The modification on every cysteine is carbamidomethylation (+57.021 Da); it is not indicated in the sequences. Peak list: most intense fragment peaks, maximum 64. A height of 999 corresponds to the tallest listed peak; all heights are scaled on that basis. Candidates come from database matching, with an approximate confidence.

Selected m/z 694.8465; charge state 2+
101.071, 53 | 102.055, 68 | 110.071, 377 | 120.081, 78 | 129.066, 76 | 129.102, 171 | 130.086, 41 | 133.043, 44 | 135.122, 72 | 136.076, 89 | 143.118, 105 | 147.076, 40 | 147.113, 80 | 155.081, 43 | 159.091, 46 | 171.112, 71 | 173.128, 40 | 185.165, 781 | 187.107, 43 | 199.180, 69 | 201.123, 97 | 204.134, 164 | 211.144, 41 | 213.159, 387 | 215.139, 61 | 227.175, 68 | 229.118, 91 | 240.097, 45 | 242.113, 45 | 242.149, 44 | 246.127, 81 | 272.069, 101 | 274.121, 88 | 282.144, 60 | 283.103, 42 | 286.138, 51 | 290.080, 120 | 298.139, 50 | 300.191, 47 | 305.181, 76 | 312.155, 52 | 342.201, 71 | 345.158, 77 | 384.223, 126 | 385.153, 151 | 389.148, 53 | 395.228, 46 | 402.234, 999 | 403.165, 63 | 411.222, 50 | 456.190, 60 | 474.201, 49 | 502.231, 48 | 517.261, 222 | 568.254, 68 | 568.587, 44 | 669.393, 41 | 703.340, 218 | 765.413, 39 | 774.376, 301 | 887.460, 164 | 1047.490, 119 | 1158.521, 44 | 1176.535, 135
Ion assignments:
- 147.113: y1
- 204.134: y2
- 305.181: y3
- 402.234: y4
- 517.261: y5
- 703.340: y6
- 774.376: y7
- 887.460: y8
- 1047.490: y9
- 1176.535: y10
- 213.159: b2
- 342.201: b3
- 502.231: b4
- 129.102: y1-H2O
- 130.086: y1-NH3
- 187.107: y2-NH3
- 384.223: y4-H2O
- 1158.521: y10-H2O
- 185.165: a2
- 201.123: internal VE-CO
- 229.118: internal VE
- 246.127: internal CL-CO
- 272.069: internal EC-H2O
- 274.121: internal CL
- 290.080: internal EC
- 345.158: internal CLA
- 385.153: internal ECL-H2O
- 389.148: internal VEC
- 403.165: internal ECL
- 474.201: internal ECLA
- 102.055: imm. E
- 133.043: imm. C(cam)
- 159.091: imm. W
Sequence: IVECLAWDPTGK
Reliability: 0.99
Mods: only the fixed ones; Formula: C62H97N15O19S; Precursor error: -1.5 ppm; Intensity explained: 72%; Bonds covered: 10 of 11; Protein match: Titin (Ttn, A2ASS6); Species: Mus musculus; Measured neutral mass: 1387.678 Da; Peptide ends: one end was not made by the enzyme; Residues the ladder does not order: I1-V2

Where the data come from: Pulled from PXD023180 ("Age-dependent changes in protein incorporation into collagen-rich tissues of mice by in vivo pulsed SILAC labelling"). Sample organism: Mus musculus. Bone/cartilage: DTT/IAA, 4 M GuHCl, trypsin; plasma and cryomilled skin: urea/SDS extraction, methanol/chloroform precipitation, trypsin; C18 SPE. Nano-LC (50 cm EASY-Spray, 60 min gradient) on Orbitrap Fusion Lumos or Q Exactive HF. Sample conditions: treatment: pulsed SILAC heavy lysine diet. Peptides were produced with trypsin as the protease. Peptide fragmentation: HCD.